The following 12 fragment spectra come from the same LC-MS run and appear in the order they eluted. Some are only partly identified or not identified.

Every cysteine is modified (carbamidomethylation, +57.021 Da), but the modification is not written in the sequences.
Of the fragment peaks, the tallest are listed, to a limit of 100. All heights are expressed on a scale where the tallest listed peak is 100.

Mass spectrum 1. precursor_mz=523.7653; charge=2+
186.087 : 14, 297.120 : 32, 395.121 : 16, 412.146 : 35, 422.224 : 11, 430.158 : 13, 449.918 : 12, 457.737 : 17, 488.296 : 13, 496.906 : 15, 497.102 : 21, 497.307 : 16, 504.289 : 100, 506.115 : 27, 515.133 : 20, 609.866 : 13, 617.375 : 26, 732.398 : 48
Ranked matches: {"EGQDISK(+114.04)R": "90%"}
Marked peaks: internal GQ at 186.087; b(3)-H2O at 297.120; b(4)-H2O at 412.146; y(6)-NH3++ at 422.224; b(4) at 430.158; y(3) at 504.289; y(4) at 617.375; y(5) at 732.398

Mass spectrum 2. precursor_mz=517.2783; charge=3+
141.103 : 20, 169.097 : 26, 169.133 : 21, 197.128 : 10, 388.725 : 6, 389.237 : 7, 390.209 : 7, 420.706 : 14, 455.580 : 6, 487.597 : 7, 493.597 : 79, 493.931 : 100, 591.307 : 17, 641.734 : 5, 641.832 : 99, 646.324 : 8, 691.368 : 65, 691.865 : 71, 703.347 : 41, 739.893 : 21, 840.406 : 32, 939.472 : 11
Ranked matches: {"APVTK(+114.04)VHGGAGSAQR": "99%"}
Marked peaks: a(2) at 141.103; b(2) at 169.097; internal PV-CO at 169.133; internal PV at 197.128; y(9)++ at 420.706; y(14)+++ at 493.597; y(14)+++ M+1 at 493.931; y(11)++ at 591.307; y(12)++ at 641.832; y(7) at 646.324; y(13)++ at 691.368; y(13)++ M+1 at 691.865; y(8) at 703.347; y(14)++ at 739.893; y(9) at 840.406; y(10) at 939.472

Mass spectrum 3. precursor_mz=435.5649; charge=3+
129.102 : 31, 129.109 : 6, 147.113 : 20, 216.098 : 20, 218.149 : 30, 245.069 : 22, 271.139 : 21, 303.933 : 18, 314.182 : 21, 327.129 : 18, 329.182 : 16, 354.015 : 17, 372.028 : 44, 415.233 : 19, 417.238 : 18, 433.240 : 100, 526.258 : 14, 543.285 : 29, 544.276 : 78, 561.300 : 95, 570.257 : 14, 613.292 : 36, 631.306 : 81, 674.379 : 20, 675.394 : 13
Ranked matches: {"AK(+114.04)TSEIQSQAK": "99%"}
Marked peaks: y(1)-H2O at 129.102; y(1) at 147.113; internal QS at 216.098; y(2) at 218.149; b(2) at 314.182; y(3)-NH3 at 329.182; b(3) at 415.233; y(4) at 433.240; y(5)-H2O at 543.285; b(9)++ at 544.276; y(5) at 561.300; b(5)-H2O at 613.292; b(5) at 631.306; y(6) at 674.379

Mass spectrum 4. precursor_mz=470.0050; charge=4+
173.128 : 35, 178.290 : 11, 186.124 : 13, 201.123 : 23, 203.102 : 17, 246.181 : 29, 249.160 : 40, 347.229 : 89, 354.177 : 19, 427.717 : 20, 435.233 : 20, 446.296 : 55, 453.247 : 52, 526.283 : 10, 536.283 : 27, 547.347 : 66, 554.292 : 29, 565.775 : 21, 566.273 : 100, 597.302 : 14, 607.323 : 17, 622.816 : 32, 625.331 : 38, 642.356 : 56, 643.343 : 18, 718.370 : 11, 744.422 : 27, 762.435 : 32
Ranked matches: {"EGGKVTAK(+114.04)TEGGTTVTVK": "90%"}
Marked peaks: internal VT-CO at 173.128; internal GK at 186.124; internal VT at 201.123; internal TT at 203.102; y(2) at 246.181; y(3) at 347.229; b(4)-H2O at 354.177; y(4) at 446.296; b(5)-H2O at 453.247; y(5) at 547.347; b(6)-H2O at 554.292; b(7)-H2O at 625.331; b(7) at 643.343; y(8)-H2O at 744.422; y(8) at 762.435

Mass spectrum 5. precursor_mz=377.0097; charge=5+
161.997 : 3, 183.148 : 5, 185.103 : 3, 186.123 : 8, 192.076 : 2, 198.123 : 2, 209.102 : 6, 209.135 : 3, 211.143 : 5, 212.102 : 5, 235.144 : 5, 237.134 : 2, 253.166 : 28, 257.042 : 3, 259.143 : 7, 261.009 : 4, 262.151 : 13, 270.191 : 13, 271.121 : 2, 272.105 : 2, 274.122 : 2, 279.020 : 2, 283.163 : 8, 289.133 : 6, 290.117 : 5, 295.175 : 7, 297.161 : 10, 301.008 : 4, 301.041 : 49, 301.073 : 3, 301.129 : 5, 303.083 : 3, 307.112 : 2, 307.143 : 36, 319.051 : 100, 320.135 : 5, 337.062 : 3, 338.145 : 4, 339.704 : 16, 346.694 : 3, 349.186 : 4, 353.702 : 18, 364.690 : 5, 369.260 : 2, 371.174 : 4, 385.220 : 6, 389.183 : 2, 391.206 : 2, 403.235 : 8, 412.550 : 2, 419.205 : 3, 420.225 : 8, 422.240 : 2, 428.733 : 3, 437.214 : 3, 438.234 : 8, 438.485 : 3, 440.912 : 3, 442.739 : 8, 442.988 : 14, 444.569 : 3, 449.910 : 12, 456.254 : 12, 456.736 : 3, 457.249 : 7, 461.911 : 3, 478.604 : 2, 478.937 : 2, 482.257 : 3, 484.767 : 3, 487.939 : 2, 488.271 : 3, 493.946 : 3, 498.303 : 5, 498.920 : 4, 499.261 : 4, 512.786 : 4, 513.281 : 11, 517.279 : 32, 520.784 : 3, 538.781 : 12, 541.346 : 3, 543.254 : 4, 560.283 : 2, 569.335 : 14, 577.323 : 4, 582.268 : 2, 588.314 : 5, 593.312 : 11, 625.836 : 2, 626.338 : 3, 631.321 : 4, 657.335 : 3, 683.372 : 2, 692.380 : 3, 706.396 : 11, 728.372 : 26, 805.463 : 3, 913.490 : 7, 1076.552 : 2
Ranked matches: {"LRVEAHVYGKPNPICK": "99%"}
Marked peaks: b(2)-NH3 at 253.166; y(4)++ at 259.143; b(2) at 270.191; y(2)-H2O at 289.133; y(2)-NH3 at 290.117; y(2) at 307.143; internal EAH-H2O at 320.135; internal EAH at 338.145; internal YGK at 349.186; b(6)++ at 353.702; y(6)++ at 364.690; b(3) at 369.260; internal PIC at 371.174; b(10)+++ at 385.220; b(7)++ at 403.235; y(3) at 420.225; internal PNPI at 422.240; y(7)++ at 428.733; internal VEAH at 437.214; y(11)+++ at 438.234; internal RVEA at 456.254; y(8)++ at 457.249; y(12)+++ at 461.911; b(8)++ at 484.767; b(13)+++ at 487.939; b(13)+++ M+1 at 488.271; b(4) at 498.303; b(9)++ at 513.281; y(4) at 517.279; y(9)++ at 538.781; a(5) at 541.346; b(5) at 569.335; b(10)++ at 577.323; internal PNPIC at 582.268; y(10)++ at 588.314; y(5) at 631.321; b(6) at 706.396; y(6) at 728.372; b(7) at 805.463; y(8) at 913.490; y(9) at 1076.552

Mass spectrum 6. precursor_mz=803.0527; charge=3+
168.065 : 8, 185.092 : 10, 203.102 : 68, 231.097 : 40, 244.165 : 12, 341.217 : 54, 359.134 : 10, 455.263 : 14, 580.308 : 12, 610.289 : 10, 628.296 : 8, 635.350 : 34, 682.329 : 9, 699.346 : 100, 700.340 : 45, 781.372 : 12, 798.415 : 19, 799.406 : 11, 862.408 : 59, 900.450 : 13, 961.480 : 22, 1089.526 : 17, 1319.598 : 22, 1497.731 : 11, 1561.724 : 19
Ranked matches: {"TEGGTTVTVK(+114.04)DDQVYPM(+15.99)NPPK": "99%"}
Marked peaks: a(2) at 203.102; b(2) at 231.097; y(2) at 244.165; y(3) at 341.217; y(4) at 455.263; b(7)-H2O at 628.296; y(6)-CH4SO at 635.350; y(6)-NH3 at 682.329; y(6) at 699.346; y(12)++ at 781.372; y(7)-CH4SO at 798.415; y(7) at 862.408; y(8) at 961.480; y(9) at 1089.526; y(11) at 1319.598; y(12)-CH4SO at 1497.731; y(12) at 1561.724

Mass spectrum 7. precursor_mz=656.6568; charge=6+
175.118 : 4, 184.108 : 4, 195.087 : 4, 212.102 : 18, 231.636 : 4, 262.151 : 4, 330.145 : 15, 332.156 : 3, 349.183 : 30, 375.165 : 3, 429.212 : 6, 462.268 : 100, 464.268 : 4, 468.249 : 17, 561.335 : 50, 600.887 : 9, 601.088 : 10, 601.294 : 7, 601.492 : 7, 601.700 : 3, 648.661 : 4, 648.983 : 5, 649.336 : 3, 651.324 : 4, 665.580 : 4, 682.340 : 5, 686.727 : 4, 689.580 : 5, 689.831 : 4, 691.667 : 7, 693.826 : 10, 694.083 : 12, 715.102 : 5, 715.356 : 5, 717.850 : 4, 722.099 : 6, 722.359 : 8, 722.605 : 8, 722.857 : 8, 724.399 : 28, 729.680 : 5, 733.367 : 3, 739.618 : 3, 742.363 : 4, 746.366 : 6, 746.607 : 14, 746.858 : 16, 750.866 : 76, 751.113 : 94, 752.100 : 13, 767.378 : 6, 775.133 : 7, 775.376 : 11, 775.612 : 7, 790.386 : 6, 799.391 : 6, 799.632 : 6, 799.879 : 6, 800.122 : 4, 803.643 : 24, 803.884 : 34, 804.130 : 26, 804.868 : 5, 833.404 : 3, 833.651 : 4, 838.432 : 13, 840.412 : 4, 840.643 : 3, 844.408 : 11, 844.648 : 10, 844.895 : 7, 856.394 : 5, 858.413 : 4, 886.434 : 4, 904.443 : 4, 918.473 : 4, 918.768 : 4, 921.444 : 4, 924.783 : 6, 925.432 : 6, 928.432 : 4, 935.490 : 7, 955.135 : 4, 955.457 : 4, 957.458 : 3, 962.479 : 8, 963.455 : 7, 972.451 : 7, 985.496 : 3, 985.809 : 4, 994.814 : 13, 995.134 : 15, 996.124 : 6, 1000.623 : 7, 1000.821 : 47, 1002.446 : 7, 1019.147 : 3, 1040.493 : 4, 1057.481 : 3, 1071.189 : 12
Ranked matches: {"HGGYKPTDKHK(+114.04)TDLNHENLKGGDDLDPNYVLSSR": "55%", "HGGYKPTDK(+114.04)HKTDLNHENLKGGDDLDPNYVLSSR": "30%", "HGGYKPTDKHKTDLNHENLK(+114.04)GGDDLDPNYVLSSR": "10%"}
Localization is not certain.
Marked peaks under the best match: y(1) at 175.118; b(2) at 195.087; y(4)++ at 231.636; y(2) at 262.151; y(3)-NH3 at 332.156; y(3) at 349.183; internal PNY at 375.165; y(4) at 462.268; y(8)++ at 468.249; y(5) at 561.335; b(16)+++ at 648.661; b(11)++ at 682.340; b(17)+++ at 691.667; y(6) at 724.399; b(18)+++ at 729.680; b(19)+++ at 767.378; b(13)++ at 790.386; y(7) at 838.432; b(8) at 856.394; b(23)+++ at 886.434; y(8)-NH3 at 918.473; b(24)+++ at 924.783; y(8) at 935.490; b(25)+++ at 962.479; b(16)-H2O++ at 963.455; b(26)+++ at 1000.821; b(28)+++ at 1071.189

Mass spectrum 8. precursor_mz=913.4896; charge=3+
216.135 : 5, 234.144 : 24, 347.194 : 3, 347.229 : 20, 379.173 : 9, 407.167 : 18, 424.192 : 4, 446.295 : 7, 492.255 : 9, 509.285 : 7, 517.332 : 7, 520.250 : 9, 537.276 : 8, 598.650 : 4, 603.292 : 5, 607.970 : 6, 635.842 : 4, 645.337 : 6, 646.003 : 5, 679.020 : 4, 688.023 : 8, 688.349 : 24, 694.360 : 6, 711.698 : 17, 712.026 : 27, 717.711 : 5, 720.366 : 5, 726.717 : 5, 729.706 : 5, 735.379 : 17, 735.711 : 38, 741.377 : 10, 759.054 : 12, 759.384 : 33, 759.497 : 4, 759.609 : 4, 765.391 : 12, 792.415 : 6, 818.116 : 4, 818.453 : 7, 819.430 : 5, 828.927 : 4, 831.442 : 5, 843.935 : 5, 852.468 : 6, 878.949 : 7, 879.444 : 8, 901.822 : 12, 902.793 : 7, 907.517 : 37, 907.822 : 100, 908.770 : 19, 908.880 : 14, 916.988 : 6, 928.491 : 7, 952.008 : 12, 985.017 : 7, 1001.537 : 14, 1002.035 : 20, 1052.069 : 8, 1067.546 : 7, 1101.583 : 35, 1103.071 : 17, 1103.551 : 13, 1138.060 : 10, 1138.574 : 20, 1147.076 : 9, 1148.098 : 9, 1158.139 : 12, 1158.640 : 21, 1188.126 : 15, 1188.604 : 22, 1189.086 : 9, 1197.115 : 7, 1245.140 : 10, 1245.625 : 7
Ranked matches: {"QGTHITVVAHSRPVGHCLEAAAVLSK": "90%"}
Marked peaks: y(2)-H2O at 216.135; y(2) at 234.144; y(3) at 347.229; b(4)-NH3 at 407.167; b(4) at 424.192; y(4) at 446.295; a(5) at 509.285; y(5) at 517.332; b(5)-NH3 at 520.250; b(5) at 537.276; b(12)-NH3++ at 635.842; b(7)-NH3 at 720.366; b(8)-H2O at 818.453; b(8)-NH3 at 819.430; b(9) at 907.517; precursor-NH3+++ at 907.822; y(18)++ at 952.008; y(19)++ at 1001.537; y(19)++ M+1 at 1002.035; b(20)-NH3++ at 1067.546; y(21)++ at 1101.583; b(21)-NH3++ at 1103.071; b(22)-H2O++ at 1138.060; b(22)-NH3++ at 1138.574; b(22)++ at 1147.076; y(22)++ at 1158.139; y(22)++ M+1 at 1158.640; b(23)-NH3++ at 1188.126

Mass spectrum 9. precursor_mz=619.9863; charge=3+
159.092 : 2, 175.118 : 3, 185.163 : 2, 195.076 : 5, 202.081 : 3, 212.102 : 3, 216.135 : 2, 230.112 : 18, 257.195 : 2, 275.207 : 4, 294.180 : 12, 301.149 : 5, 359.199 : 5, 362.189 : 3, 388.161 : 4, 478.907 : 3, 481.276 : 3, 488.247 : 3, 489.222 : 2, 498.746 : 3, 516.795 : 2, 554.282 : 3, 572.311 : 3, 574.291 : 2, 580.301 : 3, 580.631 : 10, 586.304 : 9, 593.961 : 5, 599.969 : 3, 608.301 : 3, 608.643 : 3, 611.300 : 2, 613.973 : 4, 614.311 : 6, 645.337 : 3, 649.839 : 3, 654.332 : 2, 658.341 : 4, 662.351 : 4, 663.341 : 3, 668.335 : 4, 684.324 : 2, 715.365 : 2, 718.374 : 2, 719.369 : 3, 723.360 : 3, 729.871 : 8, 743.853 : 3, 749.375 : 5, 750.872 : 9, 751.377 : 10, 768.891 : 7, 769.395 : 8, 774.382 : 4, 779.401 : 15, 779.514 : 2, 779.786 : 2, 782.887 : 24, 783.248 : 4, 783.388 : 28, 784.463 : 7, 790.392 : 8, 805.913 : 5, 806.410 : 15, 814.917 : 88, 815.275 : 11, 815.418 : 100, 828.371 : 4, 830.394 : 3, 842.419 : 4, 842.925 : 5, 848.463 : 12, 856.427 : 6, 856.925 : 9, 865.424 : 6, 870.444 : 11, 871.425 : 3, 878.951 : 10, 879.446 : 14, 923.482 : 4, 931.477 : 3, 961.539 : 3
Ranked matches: {"TQAVCRGYLMRVEFK": "99%"}
Marked peaks: b(2)-H2O at 212.102; b(2) at 230.112; y(2) at 294.180; b(3) at 301.149; y(14)+++ at 586.304; precursor-H2O+++ at 613.973; precursor-NH3+++ at 614.311; b(12)++ at 718.374; y(11)++ at 729.871; b(13)-NH3++ at 774.382; y(12)++ at 779.401; b(13)++ at 782.887; b(13)++ M+1 at 783.388; y(13)-H2O++ at 805.913; y(13)-NH3++ at 806.410; y(13)++ at 814.917; y(13)++ M+1 at 815.418; b(14)++ at 856.427; b(14)++ M+1 at 856.925; y(14)-NH3++ at 870.444; y(14)++ at 878.951; y(14)++ M+1 at 879.446

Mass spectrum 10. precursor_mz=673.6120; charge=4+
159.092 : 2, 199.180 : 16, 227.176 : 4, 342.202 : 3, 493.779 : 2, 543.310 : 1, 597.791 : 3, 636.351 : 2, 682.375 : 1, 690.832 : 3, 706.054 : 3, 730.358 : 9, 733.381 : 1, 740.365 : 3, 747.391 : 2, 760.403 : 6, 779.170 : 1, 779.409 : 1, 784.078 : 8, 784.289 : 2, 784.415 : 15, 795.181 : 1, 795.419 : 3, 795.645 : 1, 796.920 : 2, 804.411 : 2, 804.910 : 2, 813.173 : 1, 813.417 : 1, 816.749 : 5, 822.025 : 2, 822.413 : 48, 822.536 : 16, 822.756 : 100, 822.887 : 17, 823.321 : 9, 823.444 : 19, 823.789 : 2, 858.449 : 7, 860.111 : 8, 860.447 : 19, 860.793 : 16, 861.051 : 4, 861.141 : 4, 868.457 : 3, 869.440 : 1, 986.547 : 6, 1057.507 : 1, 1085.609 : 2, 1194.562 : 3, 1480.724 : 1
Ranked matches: {"LIDAYAFRIYGHWVKKGQQQNR": "99%"}
Marked peaks: W immonium at 159.092; a(2) at 199.180; b(2) at 227.176; b(3) at 342.202; y(8)++ at 493.779; y(9)++ at 543.310; y(10)++ at 636.351; y(16)+++ at 682.375; y(17)+++ at 706.054; y(6) at 730.358; y(12)++ at 733.381; y(18)+++ at 760.403; y(19)+++ at 784.078; y(19)+++ M+1 at 784.415; y(20)+++ at 822.413; y(7) at 858.449; y(21)+++ at 860.111; y(21)+++ M+1 at 860.447; y(8) at 986.547; y(9) at 1085.609

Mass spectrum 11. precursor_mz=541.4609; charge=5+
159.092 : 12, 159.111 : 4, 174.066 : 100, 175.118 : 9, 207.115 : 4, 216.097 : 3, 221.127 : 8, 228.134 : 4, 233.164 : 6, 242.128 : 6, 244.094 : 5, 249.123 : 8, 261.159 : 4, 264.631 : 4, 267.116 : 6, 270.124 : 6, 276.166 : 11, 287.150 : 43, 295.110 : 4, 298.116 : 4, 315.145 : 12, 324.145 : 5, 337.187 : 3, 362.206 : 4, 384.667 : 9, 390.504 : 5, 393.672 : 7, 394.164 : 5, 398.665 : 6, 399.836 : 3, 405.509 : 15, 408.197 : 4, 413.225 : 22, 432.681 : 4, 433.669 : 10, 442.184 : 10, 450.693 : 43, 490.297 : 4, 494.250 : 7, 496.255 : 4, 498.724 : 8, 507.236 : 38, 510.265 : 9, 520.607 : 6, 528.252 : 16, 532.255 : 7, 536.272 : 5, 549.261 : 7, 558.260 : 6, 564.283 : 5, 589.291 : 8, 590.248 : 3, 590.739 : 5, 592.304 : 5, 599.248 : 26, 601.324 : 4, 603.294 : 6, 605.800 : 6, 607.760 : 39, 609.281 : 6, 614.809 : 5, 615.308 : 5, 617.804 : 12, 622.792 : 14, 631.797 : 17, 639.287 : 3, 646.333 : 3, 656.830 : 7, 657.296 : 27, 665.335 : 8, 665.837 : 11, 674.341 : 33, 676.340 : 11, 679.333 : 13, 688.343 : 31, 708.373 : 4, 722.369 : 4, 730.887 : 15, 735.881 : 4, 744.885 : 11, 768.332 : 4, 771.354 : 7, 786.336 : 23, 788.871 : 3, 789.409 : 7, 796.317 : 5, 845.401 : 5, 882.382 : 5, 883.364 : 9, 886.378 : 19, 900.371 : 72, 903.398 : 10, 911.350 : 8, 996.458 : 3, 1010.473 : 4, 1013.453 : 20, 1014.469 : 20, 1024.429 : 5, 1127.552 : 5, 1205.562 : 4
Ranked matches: {"LNFLESK(+114.04)FSLHEMLNEM(+15.99)SEFK": "90%"}
Marked peaks: b(2) at 228.134; y(6)-H2O++ at 384.667; y(6)++ at 393.672; y(7)-NH3++ at 442.184; y(7)++ at 450.693; y(8)-NH3++ at 498.724; y(8)++ at 507.236; y(4) at 510.265; b(12)+++ at 520.607; b(13)+++ at 564.283; y(5)-H2O at 639.287; y(5) at 657.296; y(6)-H2O at 768.332; y(6) at 786.336; y(7)-H2O at 882.382; y(7)-NH3 at 883.364; y(7) at 900.371; y(8) at 1013.453; b(19)++ at 1205.562

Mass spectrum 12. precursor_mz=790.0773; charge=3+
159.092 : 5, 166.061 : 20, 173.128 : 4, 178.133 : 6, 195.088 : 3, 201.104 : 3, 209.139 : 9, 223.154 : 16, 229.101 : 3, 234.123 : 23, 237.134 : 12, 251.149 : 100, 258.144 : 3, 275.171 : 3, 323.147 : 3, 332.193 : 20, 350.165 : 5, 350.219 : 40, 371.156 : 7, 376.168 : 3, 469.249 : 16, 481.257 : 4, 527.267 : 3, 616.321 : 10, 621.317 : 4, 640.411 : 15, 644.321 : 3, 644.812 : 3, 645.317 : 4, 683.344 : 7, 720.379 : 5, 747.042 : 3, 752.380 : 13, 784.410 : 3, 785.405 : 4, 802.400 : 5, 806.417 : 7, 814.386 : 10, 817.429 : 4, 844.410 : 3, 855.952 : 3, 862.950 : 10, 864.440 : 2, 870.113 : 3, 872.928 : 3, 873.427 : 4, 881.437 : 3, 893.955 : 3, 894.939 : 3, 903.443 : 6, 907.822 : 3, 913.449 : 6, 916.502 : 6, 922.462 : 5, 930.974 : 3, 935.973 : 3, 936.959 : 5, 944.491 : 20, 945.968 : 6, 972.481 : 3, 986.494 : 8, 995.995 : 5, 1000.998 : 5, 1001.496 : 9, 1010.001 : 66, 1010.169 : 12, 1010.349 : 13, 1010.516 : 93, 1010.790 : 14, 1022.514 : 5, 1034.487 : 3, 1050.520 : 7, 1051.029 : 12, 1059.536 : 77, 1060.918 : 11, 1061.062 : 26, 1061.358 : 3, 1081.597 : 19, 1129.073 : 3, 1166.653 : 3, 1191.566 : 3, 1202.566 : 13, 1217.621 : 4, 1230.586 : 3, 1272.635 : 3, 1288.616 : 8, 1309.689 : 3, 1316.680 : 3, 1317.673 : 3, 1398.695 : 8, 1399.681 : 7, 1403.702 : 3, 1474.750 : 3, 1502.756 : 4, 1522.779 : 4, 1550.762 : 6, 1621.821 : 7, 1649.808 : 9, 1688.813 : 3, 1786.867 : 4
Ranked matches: {"LHVMYIGRPVPAMTWFHGQK": "99%"}
Marked peaks: W immonium at 159.092; internal HG at 195.088; internal HV-CO at 209.139; a(2) at 223.154; internal HV at 237.134; b(2) at 251.149; y(2)-NH3 at 258.144; y(2) at 275.171; internal HGQ at 323.147; y(3) at 332.193; b(3) at 350.219; y(4) at 469.249; b(4) at 481.257; y(5) at 616.321; b(5) at 644.321; y(19)+++ at 752.380; precursor-NH3+++ at 784.410; y(6) at 802.400; y(14)++ at 806.417; y(15)++ at 862.950; y(7) at 903.443; y(16)-NH3++ at 935.973; y(16)++ at 944.491; y(17)-H2O++ at 1000.998; y(17)-NH3++ at 1001.496; y(17)++ at 1010.001; b(17)-NH3++ at 1010.516; y(8) at 1034.487; y(18)-H2O++ at 1050.520; y(18)-NH3++ at 1051.029; y(18)++ at 1059.536; b(10) at 1166.653; y(10) at 1202.566; y(12) at 1398.695

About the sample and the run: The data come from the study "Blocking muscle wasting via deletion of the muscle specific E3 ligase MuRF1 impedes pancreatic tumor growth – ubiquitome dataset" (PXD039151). Sampled organism(s): Mus musculus. Recorded for this sample: material: tibialis anterior muscle (pooled); extract: diGly (K-ε-GG) ubiquitin remnant peptide enrichment. The peptides come from proteins digested with trypsin. Spectra were acquired by HCD fragmentation; the instrument was Orbitrap Fusion Lumos.